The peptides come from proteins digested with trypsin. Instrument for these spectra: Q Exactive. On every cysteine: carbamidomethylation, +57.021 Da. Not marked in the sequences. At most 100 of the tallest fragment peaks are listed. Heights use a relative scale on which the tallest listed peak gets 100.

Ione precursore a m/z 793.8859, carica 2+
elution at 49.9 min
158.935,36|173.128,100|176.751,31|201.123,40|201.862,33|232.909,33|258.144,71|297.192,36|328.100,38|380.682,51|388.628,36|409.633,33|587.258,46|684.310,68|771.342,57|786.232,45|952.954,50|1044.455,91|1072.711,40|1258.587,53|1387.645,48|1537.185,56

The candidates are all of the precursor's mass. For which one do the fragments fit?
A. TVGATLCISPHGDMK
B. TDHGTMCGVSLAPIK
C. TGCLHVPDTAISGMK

Best fit: A
b and y ion matches: 7 for A, 0 for B and 0 for C.

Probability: 99%
Ion assignments:
- 173.128: a2
- 201.123: b2
- 258.144: b3
- 587.258: y5
- 684.310: y6
- 771.342: y7
- 1044.455: y9
- 1258.587: y11